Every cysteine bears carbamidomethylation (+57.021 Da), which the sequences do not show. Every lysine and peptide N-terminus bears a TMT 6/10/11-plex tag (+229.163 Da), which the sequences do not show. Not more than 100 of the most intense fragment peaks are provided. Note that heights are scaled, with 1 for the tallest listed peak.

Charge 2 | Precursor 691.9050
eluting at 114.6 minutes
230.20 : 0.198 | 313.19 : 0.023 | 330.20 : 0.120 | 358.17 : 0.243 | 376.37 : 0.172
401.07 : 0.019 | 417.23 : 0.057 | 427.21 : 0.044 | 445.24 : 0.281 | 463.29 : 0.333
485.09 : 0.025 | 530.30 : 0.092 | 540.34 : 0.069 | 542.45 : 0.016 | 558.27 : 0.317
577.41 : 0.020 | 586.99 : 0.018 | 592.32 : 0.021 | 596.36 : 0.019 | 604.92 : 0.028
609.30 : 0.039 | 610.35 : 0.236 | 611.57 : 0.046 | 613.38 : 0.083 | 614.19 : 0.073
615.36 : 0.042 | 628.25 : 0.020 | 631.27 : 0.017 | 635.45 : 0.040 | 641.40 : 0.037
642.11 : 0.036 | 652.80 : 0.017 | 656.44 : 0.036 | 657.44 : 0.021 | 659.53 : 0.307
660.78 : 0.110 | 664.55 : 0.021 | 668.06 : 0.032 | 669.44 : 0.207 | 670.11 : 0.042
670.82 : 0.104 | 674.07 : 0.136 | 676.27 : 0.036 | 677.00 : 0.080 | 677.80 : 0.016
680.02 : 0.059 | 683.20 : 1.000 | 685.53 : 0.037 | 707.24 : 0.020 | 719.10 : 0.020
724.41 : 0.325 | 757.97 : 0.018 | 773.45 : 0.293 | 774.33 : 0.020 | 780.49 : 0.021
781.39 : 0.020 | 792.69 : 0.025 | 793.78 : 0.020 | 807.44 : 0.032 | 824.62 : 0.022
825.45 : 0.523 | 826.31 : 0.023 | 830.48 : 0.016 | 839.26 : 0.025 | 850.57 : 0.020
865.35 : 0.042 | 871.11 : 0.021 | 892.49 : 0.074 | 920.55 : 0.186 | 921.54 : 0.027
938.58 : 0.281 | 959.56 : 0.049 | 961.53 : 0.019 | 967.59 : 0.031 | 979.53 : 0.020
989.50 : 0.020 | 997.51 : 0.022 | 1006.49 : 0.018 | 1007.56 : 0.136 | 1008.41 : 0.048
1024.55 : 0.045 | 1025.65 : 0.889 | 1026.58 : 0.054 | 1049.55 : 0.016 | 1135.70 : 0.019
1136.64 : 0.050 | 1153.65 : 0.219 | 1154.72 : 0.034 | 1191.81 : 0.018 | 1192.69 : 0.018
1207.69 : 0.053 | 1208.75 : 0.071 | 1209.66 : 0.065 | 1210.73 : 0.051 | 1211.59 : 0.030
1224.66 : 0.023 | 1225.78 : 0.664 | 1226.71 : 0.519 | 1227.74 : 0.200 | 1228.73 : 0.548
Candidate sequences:
1) QSLTNFSK - 0.99
Protein: Cytochrome P450 2C13, male-specific (Cyp2c13, P20814) | Position in protein: 52-59 | Neutral mass: 1381.795 Da | Order not fixed by the main ion series: none
Fragment matches: 330.20 a1; 358.17 b1; 376.37 y1; 417.23 a2; 427.21 b2-H2O; 445.24 b2; 463.29 y2; 530.30 a3; 540.34 b3-H2O; 558.27 b3; 592.32 y3-H2O; 610.35 y3; 641.40 b4-H2O; 659.53 b4; 683.20 parent-H2O^2; 724.41 y4; 773.45 b5; 774.33 b5 isotope; 807.44 y5-H2O; 825.45 y5; 826.31 y5 isotope; 892.49 a6; 920.55 b6; 938.58 y6; 989.50 b7-H2O; 1007.56 b7; 1008.41 b7 isotope; 1025.65 y7; 1026.58 y7 isotope

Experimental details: Source organism: Rattus norvegicus. Conditions of this sample: strain: Han Wistar (RjHan:WI); time: 12 weeks on diet; diet: CDAA and CSAA animals mixed in one TMT plex. Peptides were produced with trypsin as the protease. Peptides were fragmented with CID and the spectra were recorded on Orbitrap Fusion Lumos. Fragment tolerance: 0.5 m/z.